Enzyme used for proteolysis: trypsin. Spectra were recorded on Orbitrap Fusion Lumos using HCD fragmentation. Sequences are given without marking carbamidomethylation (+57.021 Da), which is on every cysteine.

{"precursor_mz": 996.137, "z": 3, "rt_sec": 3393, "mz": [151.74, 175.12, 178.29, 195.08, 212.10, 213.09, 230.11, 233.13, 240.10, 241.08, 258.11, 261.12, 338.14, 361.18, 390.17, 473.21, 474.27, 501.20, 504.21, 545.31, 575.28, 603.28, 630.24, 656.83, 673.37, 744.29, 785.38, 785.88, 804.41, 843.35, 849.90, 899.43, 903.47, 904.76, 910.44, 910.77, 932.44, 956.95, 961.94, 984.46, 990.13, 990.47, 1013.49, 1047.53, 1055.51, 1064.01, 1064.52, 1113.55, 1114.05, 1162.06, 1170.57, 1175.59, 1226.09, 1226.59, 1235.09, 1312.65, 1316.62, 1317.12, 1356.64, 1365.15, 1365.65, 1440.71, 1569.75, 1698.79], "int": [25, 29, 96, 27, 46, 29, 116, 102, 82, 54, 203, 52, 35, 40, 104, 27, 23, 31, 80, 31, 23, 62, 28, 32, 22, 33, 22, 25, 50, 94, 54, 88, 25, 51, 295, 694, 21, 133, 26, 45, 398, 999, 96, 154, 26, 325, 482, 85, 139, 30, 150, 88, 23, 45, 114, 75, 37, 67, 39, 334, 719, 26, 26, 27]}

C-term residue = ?
R = arginine.

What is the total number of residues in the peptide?
Its length is 26 residues.

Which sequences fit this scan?
QEPYENVTLDVEEQHQGSVMQALGER - 0.99

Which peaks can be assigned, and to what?
mz,ion
175.12,y1+ +R
361.18,y3+ +GE
474.27,y4+ +L
545.31,y5+ +A
673.37,y6+ +Q
804.41,y7+ +M
903.47,y8+ +V
1047.53,y10+ +GS
1175.59,y11+ +Q
1312.65,y12+ +H
656.83,y12++
1440.71,y13+ +Q
1569.75,y14+ +E
785.38,y14++
1698.79,y15+ +E
849.90,y15++
899.43,y16++ +V
956.95,y17++ +D
1013.49,y18++ +L
1064.01,y19++ +T
1113.55,y20++ +V
1170.57,y21++ +N
1235.09,y22++ +E
1316.62,y23++ +Y
1365.15,y24++ +P
910.44,y24+++
258.11,b2+ +QE
1055.51,y19-NH3++
1162.06,y21-NH3++
1226.09,y22-H2O++
1226.59,y22-NH3++
1356.64,y24-NH3++
240.10,b2-H2O+
241.08,b2-NH3+
338.14,b3-NH3+
501.20,b4-NH3+
630.24,b5-NH3+
744.29,b6-NH3+
843.35,b7-NH3+
230.11,a2+
990.13,parent-H2O+++
990.47,parent-NH3+++
233.13,internal-PY-CO
261.12,internal-PY
390.17,internal-EPY
504.21,internal-PYEN
603.28,internal-PYENV
785.88,y14++ 13C
910.77,y24+++ 13C
1064.52,y19++ 13C
1114.05,y20++ 13C
1317.12,y23++ 13C
1365.65,y24++ 13C